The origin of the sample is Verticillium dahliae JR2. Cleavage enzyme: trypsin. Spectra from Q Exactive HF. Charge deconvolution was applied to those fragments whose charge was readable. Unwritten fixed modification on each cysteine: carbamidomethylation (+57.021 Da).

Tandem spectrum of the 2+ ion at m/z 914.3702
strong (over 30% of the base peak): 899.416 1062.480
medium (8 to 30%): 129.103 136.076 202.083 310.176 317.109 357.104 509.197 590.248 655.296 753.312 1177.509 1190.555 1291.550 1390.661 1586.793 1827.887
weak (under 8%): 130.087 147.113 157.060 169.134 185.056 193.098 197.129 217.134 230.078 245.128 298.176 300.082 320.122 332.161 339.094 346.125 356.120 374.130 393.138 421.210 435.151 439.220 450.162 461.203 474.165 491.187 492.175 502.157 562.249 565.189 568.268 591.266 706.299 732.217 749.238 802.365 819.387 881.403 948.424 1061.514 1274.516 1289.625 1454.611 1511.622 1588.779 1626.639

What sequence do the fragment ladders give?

The precursor m/z of 914.3702 at charge 2+ translates to a neutral mass of 1826.726 Da.

Start at 19.018 (water plus a proton) and follow the y series from the C-terminus:
y1 147.113: +128.095 = K
y2 310.176: +163.063 = Y
y3 439.220: +129.044 = E
y4 568.268: +129.048 = E
y5 655.296: +87.028 = S
y6 802.365: +147.069 = F
y7 899.416: +97.051 = P
y8 1062.480: +163.064 = Y
y9 1177.509: +115.029 = D
y10 1291.550: +114.041 = N
y11 1454.611: +163.061 = Y
y12 1511.622: +57.011 = G
Remaining mass between the last y ion and MH+: 316.11 = a stretch that the mass alone does not identify

b series, N-terminal residue first, counted from a proton (1.007):
b2 202.083: +201.076 = possibly N + S (order not shown)
b3 317.109: +115.026 = D
b4 374.130: +57.021 = G

Putting the steps together: {201.076}DGYNDYPFSEEYK. This is not a full sequence.

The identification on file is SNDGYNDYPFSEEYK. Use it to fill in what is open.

201.076: SN, 201.075 by calculation
The whole peptide comes to 1826.727 Da, against 1826.726 measured.

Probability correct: 0.99
Annotated peaks: y_1-H2O = 129.103, y_1-NH3 = 130.087, immonium Y = 136.076, y_1 = 147.113, b_2-NH3 = 185.056, b_2 = 202.083, internal PF-CO = 217.134, internal ND = 230.078, internal PF = 245.128, b_3-NH3 = 300.082, y_2 = 310.176, b_3 = 317.109, internal PFS = 332.161, internal SEE = 346.125, b_4-H2O = 356.120, b_4-NH3 = 357.104, b_4 = 374.130, internal YND = 393.138, y_3-H2O = 421.210, y_3 = 439.220, internal NDGY = 450.162, internal PFSE = 461.203, y_4 = 568.268, internal PFSEE = 590.248, y_5 = 655.296, b_7-NH3 = 749.238, internal PFSEEY = 753.312, y_6 = 802.365, y_7-H2O = 881.403, y_7 = 899.416, y_8 = 1062.480, y_9 = 1177.509, y_10-NH3 = 1274.516, y_10 = 1291.550, y_11 = 1454.611, y_12 = 1511.622